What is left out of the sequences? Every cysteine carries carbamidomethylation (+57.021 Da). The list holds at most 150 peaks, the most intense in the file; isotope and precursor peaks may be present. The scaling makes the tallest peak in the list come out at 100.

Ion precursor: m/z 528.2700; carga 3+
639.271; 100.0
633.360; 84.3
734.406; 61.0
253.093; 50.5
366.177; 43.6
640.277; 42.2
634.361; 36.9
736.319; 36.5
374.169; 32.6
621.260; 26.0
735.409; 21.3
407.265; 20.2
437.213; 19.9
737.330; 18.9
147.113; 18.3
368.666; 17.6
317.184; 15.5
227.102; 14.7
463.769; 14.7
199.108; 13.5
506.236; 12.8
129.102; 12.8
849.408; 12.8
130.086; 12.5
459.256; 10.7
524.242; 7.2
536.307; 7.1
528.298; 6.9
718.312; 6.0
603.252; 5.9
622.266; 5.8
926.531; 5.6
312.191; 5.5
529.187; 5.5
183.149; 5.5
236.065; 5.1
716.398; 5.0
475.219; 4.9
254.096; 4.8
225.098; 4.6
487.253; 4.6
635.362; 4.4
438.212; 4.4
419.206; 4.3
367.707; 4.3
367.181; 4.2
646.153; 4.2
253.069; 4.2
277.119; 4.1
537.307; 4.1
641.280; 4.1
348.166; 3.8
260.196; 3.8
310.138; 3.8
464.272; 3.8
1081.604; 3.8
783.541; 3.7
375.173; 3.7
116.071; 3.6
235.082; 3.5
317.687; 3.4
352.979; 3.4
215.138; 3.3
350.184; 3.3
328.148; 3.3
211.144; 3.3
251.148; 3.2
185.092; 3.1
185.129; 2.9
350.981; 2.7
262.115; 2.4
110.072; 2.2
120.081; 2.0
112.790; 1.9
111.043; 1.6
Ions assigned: 147.113 [y1+] | 260.196 [y2+] | 407.265 [y3+] | 536.307 [y4+] | 633.360 [y5+] | 317.184 [y5++] | 734.406 [y6+] | 367.707 [y6++] | 253.093 [b2+] | 366.177 [b3+] | 437.213 [b4+] | 524.242 [b5+] | 639.271 [b6+] | 736.319 [b7+] | 368.666 [b7++] | 849.408 [b8+] | 129.102 [y1-H2O+] | 130.086 [y1-NH3+] | 716.398 [y6-H2O+] | 926.531 [y8-H2O+] | 463.769 [y8-H2O++] | 235.082 [b2-H2O+] | 348.166 [b3-H2O+] | 419.206 [b4-H2O+] | 506.236 [b5-H2O+] | 621.260 [b6-H2O+] | 718.312 [b7-H2O+] | 225.098 [a2+] | 183.149 [PL-CO internal] | 185.129 [LA internal] | 199.108 [TP internal] | 211.144 [PL internal] | 215.138 [LT internal] | 227.102 [PE internal] | 251.148 [HL internal] | 277.119 [EF internal] | 310.138 [TPE-H2O internal] | 312.191 [PLT internal] | 328.148 [TPE internal] | 374.169 [PEF internal] | 475.219 [TPEF internal] | 487.253 [PEFI internal] | 110.072 [imm. H] | 120.081 [imm. F] | 254.096 [b2+ M+1] | 317.687 [y5++ M+1] | 367.181 [b3+ M+1] | 375.173 [PEF internal M+1] | 464.272 [y8-H2O++ M+1] | 537.307 [y4+ M+1] | 622.266 [b6-H2O+ M+1] | 634.361 [y5+ M+1] | 635.362 [y5+ M+2] | 640.277 [b6+ M+1] | 641.280 [b6+ M+2] | 735.409 [y6+ M+1]
Best match: DHLASDPLTPEFIK
Posterior probability: 90%
Modifications: none
Chemical formula: C72H111N17O23
Error: -9.9 ppm
Intensity explained: 90%
Protein match: Nuclear receptor subfamily 4immunitygroup A member 1 (NR4A1, P22736)
Taxon: Homo sapiens
Order not shown by the fragments: D1-H2

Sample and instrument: Organism(s): Homo sapiens. The protease here was trypsin. The method of fragmentation was HCD.